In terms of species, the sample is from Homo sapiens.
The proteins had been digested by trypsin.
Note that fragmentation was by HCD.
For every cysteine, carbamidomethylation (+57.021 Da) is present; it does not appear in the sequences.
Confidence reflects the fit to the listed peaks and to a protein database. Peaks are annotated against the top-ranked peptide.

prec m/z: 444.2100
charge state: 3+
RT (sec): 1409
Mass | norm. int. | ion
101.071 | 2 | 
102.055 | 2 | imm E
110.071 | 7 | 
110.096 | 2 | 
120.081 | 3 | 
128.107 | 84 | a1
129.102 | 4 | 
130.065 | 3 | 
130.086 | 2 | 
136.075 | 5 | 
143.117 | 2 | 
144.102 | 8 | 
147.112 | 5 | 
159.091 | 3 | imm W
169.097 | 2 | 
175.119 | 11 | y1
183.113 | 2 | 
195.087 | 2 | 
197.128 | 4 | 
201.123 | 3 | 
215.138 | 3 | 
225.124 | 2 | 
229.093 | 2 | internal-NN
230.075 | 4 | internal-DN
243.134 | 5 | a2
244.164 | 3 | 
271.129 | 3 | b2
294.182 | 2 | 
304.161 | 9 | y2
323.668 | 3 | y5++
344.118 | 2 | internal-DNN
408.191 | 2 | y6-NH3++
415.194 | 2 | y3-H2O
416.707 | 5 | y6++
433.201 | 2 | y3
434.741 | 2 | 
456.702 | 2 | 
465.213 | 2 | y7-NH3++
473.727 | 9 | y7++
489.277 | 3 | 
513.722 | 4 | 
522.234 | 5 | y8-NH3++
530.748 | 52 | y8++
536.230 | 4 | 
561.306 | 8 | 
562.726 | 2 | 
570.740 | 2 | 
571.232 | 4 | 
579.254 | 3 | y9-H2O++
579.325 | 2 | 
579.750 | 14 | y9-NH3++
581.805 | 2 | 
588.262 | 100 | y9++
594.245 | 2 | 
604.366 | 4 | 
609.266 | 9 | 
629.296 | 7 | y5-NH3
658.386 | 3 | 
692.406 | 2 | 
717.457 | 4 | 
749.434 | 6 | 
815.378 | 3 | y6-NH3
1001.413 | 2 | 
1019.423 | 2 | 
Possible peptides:
  [Acetyl]-LDNNWGREER (confidence 0.99)
Modifications: acetylation on the N-terminus; Chemical formula: C55H83N19O20; Mass error: +1.5 ppm; Order taken from the database: G6-R7